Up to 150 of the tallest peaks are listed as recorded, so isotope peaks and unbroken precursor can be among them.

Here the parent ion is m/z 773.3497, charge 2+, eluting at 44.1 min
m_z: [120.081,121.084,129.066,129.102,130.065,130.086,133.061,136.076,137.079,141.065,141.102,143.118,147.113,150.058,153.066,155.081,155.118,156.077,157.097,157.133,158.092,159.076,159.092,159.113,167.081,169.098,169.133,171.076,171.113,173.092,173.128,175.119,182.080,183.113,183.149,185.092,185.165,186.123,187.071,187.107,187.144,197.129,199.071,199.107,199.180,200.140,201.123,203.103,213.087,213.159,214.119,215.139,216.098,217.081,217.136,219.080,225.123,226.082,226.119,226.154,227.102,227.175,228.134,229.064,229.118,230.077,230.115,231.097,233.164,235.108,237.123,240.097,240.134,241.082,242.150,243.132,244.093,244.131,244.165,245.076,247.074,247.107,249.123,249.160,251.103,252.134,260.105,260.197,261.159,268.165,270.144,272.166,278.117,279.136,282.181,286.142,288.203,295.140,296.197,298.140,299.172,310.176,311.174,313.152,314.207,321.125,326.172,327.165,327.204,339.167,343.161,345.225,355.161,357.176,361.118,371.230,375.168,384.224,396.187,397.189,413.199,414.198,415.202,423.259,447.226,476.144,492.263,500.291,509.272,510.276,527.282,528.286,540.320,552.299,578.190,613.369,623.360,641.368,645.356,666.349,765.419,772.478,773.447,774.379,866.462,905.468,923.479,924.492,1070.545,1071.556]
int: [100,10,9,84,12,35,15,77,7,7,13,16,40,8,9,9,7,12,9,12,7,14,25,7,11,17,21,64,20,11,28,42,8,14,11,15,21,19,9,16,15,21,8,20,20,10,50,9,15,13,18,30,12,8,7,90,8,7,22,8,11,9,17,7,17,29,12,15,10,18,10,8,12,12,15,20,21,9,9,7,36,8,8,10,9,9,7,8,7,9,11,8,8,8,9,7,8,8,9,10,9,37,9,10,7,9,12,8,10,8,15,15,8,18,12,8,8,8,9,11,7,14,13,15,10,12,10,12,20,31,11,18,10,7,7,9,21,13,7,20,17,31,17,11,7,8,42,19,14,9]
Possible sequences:
1. DMNDFGTVNEIYK, confident, 99%
Modifications: none | Theoretical neutral mass: 1544.6817 Da | Precursor error: +2.0 ppm | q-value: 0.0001 | From protein: 2-iminobutanoate/2-iminopropanoate deaminase (Rida, P52760) | Neutral mass: 1544.685 Da | Specificity: one end was not made by the enzyme
Marked peaks: 120.081: Imm-F, 121.084: Imm-F isotope, 129.102: y(1)-H2O, 130.086: y(1)-NH3, 136.076: Imm-Y, 137.079: Imm-Y isotope, 147.113: y(1), 219.080: a(2), 229.064: b(2)-H2O, 247.074: b(2), 310.176: y(2), 339.167: int. NEI-H2O, 343.161: int. VNE, 357.176: int. NEI, 361.118: b(3), 423.259: y(3), 476.144: b(4), 552.299: y(4), 666.349: y(5), 765.419: y(6), 866.462: y(7), 905.468: y(8)-H2O, 923.479: y(8), 1070.545: y(9), 1071.556: y(9) isotope

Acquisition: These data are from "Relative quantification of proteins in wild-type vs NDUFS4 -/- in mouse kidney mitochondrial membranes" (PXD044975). Sample: Mus musculus. The sample: material: kidney mitochondrial membranes; genotype: Ndufs4 knockout (-/-); health: Leigh syndrome model; time: age 4-5 weeks. The sample was digested using trypsin. Fragmentation: HCD; instrument: Q Exactive HF.